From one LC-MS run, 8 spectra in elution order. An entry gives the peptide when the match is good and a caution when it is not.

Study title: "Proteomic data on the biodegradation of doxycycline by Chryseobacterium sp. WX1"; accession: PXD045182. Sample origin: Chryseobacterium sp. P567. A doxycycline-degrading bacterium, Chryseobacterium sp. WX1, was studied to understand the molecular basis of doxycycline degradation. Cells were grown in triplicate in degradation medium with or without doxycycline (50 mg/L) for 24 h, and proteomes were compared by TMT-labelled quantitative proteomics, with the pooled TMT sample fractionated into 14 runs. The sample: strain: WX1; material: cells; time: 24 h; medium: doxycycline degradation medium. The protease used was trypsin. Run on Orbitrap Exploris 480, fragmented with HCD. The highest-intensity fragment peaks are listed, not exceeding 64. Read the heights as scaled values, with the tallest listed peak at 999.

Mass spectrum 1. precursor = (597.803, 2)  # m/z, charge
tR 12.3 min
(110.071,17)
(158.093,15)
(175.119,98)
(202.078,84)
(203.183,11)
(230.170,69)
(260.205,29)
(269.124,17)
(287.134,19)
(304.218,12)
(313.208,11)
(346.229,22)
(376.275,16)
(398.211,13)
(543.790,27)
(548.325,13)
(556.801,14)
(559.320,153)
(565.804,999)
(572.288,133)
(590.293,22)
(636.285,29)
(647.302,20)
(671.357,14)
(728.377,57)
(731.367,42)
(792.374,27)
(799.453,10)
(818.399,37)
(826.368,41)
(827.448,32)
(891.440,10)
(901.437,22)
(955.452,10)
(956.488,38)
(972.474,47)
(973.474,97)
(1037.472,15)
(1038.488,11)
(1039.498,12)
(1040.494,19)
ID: [TMT6plex]-M[Oxidation]SGDVGVER 95%
Cleavages seen: 6 of 8
Annotation: 158.093: y1-NH3, 175.119: y1, 230.170: cleaved tag, 287.134: y2-NH3, 559.320: y5, 565.804: prec-CH4SO^2, 572.288: b4-CH4SO, 636.285: b4, 671.357: b5-CH4SO, 728.377: b6-CH4SO, 731.367: y7, 792.374: b6, 818.399: y8, 827.448: b7-CH4SO, 891.440: b7, 956.488: b8-CH4SO

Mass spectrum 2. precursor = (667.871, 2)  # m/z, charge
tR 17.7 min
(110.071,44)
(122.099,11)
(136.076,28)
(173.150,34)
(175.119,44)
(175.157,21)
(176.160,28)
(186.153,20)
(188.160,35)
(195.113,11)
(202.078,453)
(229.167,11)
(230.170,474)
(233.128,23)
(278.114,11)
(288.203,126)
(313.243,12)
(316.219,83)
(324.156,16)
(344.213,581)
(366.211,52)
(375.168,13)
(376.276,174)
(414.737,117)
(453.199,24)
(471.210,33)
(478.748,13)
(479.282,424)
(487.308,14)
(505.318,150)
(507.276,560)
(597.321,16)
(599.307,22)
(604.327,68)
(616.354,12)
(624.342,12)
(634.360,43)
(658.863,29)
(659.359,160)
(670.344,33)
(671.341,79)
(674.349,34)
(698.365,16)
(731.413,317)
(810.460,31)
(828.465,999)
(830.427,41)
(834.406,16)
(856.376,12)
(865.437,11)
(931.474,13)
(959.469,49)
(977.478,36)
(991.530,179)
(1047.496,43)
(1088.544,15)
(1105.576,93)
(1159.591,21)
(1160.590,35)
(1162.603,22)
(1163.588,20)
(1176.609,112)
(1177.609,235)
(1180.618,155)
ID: [TMT6plex]-NYPPEEK[TMT6plex] 90%
Cleavages seen: 6 of 6
Annotation: 136.076: immonium Y, 195.113: int(PP), 230.170: cleaved tag, 316.219: a1, 324.156: int(PPE), 344.213: b1, 366.211: y4^2, 376.276: y1, 414.737: y5^2, 453.199: int(PPEE), 479.282: a2, 487.308: y2-H2O, 505.318: y2, 507.276: b2, 604.327: b3, 616.354: y3-H2O, 634.360: y3, 658.863: prec-H2O^2, 659.359: prec-NH3^2, 731.413: y4, 810.460: y5-H2O, 828.465: y5, 830.427: b5, 931.474: a6, 959.469: b6, 991.530: y6

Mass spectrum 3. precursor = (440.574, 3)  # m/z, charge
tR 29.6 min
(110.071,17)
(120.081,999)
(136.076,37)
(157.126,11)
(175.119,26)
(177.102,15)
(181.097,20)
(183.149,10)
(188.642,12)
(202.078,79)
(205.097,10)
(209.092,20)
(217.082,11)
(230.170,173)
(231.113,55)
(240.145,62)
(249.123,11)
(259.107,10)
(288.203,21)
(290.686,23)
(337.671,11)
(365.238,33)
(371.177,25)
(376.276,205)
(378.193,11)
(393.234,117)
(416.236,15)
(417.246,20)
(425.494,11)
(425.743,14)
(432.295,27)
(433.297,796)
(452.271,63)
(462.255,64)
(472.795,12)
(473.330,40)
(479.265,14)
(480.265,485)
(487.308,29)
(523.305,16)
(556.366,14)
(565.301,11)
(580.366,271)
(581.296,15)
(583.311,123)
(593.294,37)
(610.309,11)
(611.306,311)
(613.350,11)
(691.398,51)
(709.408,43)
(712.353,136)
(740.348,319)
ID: [TMT6plex]-YSMEFGK[TMT6plex] 90%
Cleavages seen: 6 of 6
Annotation: 120.081: immonium F, 136.076: immonium Y, 177.102: int(FG-CO), 188.642: y1^2, 205.097: int(FG), 230.170: cleaved tag, 290.686: y3^2, 365.238: a1, 376.276: y1, 393.234: b1, 433.297: y2, 452.271: a2, 462.255: b2-H2O, 480.265: b2, 580.366: y3, 583.311: a3, 593.294: b3-H2O, 611.306: b3, 691.398: y4-H2O, 709.408: y4, 712.353: a4, 740.348: b4

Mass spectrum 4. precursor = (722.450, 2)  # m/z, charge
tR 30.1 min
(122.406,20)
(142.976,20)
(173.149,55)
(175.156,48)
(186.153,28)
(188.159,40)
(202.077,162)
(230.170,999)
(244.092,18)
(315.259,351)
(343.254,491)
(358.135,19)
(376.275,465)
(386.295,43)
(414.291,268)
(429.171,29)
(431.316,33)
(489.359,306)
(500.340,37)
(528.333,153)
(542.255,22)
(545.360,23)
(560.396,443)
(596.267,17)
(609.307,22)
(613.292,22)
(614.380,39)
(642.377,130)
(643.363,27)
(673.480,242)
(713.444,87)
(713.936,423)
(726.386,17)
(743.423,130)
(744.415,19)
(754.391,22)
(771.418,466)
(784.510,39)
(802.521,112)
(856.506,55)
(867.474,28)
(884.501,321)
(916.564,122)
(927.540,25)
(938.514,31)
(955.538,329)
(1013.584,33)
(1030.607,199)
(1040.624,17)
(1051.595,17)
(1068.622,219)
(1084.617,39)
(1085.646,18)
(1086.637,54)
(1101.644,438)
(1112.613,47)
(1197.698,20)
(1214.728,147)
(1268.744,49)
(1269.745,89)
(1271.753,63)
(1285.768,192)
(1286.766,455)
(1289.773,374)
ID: [TMT6plex]-IANNEIALK[TMT6plex] 99%
Cleavages seen: 8 of 8
Annotation: 230.170: cleaved tag, 244.092: int(NE), 315.259: a1, 343.254: b1, 358.135: int(NNE), 376.275: y1, 386.295: a2, 414.291: b2, 429.171: int(ANNE), 489.359: y2, 500.340: a3, 528.333: b3, 560.396: y3, 614.380: a4, 642.377: b4, 673.480: y4, 713.444: prec-H2O^2, 713.936: prec-NH3^2, 743.423: a5, 754.391: b5-NH3, 771.418: b5, 784.510: y5-H2O, 802.521: y5, 856.506: a6, 867.474: b6-NH3, 884.501: b6, 916.564: y6, 927.540: a7, 938.514: b7-NH3, 955.538: b7, 1013.584: y7-NH3, 1030.607: y7, 1040.624: a8, 1051.595: b8-NH3, 1068.622: b8, 1084.617: y8-NH3, 1101.644: y8

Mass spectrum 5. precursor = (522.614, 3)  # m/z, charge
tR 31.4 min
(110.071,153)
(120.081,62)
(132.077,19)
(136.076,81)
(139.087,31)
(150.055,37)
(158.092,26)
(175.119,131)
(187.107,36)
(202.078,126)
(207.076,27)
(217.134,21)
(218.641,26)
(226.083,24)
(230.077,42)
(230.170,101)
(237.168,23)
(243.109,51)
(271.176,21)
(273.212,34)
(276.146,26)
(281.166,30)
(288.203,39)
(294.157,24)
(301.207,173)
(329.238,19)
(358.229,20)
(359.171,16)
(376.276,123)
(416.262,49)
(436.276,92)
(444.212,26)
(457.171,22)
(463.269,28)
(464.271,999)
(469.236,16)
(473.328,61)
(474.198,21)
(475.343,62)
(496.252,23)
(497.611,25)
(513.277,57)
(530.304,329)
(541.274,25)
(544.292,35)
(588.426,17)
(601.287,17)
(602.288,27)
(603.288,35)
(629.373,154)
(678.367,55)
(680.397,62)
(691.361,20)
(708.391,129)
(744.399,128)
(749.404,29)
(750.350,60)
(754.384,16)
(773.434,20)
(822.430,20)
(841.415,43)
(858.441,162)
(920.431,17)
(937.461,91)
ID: [TMT6plex]-AYPFNDVNQLR 99%
Cleavages seen: 9 of 10
Annotation: 120.081: immonium F, 136.076: immonium Y, 158.092: y1-NH3, 175.119: y1, 230.077: int(ND), 230.170: cleaved tag, 243.109: int(NQ), 271.176: y2-NH3, 273.212: a1, 288.203: y2, 301.207: b1, 359.171: int(PFN), 416.262: y3, 436.276: a2, 464.271: b2, 474.198: int(PFND), 513.277: y4-NH3, 530.304: y4, 629.373: y5, 680.397: a4, 708.391: b4, 744.399: y6, 822.430: b5, 841.415: y7-NH3, 858.441: y7, 920.431: b6-NH3, 937.461: b6

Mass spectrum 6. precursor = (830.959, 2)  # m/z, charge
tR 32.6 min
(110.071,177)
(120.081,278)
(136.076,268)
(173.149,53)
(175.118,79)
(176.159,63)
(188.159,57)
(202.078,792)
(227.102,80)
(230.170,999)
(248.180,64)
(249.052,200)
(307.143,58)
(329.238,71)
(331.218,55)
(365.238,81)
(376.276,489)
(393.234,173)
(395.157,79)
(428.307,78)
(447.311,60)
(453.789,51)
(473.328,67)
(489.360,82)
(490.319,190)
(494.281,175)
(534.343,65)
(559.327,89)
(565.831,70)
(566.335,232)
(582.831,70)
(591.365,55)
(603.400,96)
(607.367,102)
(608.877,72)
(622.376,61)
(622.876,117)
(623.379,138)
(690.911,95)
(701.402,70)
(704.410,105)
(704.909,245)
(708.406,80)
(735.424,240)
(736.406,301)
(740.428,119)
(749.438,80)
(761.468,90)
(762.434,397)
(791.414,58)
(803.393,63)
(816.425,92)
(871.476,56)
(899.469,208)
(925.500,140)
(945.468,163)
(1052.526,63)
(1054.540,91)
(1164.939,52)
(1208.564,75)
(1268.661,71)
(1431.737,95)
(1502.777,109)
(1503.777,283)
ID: [TMT6plex]-YTIEYPMSAK[TMT6plex] 90%
Cleavages seen: 8 of 9
Annotation: 136.076: immonium Y, 230.170: cleaved tag, 365.238: a1, 376.276: y1, 393.234: b1, 447.311: y2, 494.281: b2, 534.343: y3, 607.367: b3, 736.406: b4, 762.434: y5, 871.476: a5, 899.469: b5, 925.500: y6, 1054.540: y7, 1268.661: y9

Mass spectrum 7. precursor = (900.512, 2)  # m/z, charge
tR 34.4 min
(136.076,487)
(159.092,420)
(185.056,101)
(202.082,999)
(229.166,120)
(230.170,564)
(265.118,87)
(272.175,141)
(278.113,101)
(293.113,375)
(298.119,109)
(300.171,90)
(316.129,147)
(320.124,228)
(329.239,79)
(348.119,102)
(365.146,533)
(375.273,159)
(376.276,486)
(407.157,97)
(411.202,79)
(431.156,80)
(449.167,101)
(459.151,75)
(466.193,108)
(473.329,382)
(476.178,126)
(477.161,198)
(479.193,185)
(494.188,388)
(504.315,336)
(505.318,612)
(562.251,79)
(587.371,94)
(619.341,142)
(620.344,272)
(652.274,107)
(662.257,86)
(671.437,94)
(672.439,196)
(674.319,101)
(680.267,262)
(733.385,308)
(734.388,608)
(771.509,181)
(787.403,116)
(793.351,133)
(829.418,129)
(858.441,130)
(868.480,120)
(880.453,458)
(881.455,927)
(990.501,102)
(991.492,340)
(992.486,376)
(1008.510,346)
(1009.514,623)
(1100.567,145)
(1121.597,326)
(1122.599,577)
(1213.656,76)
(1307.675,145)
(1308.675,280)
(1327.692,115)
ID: [TMT6plex]-EGEELALEINPK[TMT6plex] 85% / something unlisted 15%
Cleavages seen: 7 of 11
Annotation: 230.170: cleaved tag, 376.276: y1, 473.329: y2, 587.371: y3, 674.319: b4, 787.403: b5, 858.441: b6, 1100.567: b8, 1213.656: b9, 1327.692: b10

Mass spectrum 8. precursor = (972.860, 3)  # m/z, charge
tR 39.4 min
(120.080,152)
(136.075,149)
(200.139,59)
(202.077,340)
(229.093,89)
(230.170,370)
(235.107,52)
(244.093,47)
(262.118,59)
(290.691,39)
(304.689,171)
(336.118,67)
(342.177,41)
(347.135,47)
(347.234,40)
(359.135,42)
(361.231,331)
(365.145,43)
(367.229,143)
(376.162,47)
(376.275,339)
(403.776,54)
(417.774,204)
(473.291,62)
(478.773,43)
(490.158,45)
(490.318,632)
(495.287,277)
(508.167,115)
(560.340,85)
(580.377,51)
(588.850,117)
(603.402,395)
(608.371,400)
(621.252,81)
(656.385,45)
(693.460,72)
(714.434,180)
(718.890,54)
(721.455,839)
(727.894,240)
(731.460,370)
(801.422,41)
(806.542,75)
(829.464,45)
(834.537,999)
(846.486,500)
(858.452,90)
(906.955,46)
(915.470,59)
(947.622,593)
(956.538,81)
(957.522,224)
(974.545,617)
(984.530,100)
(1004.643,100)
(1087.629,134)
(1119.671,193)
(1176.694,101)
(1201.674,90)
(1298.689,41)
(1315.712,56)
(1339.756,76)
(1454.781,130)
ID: unassigned